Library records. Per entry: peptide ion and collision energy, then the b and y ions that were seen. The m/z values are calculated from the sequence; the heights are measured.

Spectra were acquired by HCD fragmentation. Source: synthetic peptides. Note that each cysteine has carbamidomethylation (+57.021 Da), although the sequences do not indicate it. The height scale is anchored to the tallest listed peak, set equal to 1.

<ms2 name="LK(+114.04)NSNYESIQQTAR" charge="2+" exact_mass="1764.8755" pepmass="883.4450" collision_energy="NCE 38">
<productMz>175.12 246.16 347.20 356.23 470.27 475.26 603.32 716.40 803.44 932.48 1095.54 1209.59 1296.62 1410.66</productMz>
<relInt>0.28 0.11 0.14 0.15 0.13 0.24 0.37 0.11 0.70 0.50 0.52 0.39 0.51 1.00</relInt>
<ion>"y1" "y2" "y3" "b2" "b3" "y4" "y5" "y6" "y7" "y8" "y9" "y10" "y11" "y12"</ion>
</ms2>

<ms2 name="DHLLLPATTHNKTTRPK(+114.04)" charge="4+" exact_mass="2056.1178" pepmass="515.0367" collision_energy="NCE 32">
<productMz>253.09 261.16 345.20 358.21 366.18 422.75 479.26 479.78 489.27 514.31 548.30 592.35 598.83 602.35 615.36 649.35 684.87 716.40 733.40 760.44 789.94 844.50 958.54 1095.60 1196.65</productMz>
<relInt>0.54 0.02 0.04 0.09 0.86 0.02 1.00 0.03 0.32 0.03 0.16 0.59 0.13 0.02 0.10 0.37 0.45 0.22 0.83 0.03 0.08 0.10 0.12 0.03 0.01</relInt>
<ion>"b2" "y1" "b6(2+)" "y2" "b3" "y6(2+)" "b4" "y7(2+)" "y12(3+)" "y3" "y8(2+)" "b5" "y9(2+)" "y15(3+)" "y4" "y10(2+)" "y11(2+)" "y5" "y12(2+)" "b7" "y13(2+)" "y6" "y7" "y8" "y9"</ion>
</ms2>

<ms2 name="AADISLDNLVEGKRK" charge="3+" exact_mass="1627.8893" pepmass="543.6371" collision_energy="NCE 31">
<productMz>143.08 147.11 258.11 303.21 371.19 458.22 472.29 529.80 586.34 629.86 686.40 743.91 779.43 943.57 1058.60 1171.68 1258.71</productMz>
<relInt>0.24 0.01 0.29 0.01 0.02 0.01 0.09 0.13 0.16 1.00 0.40 0.95 0.19 0.07 0.09 0.02 0.02</relInt>
<ion>"b2" "y1" "b3" "y2" "b4" "b5" "y8(2+)" "y9(2+)" "y10(2+)" "y11(2+)" "y12(2+)" "y13(2+)" "y14(2+)" "y8" "y9" "y10" "y11"</ion>
</ms2>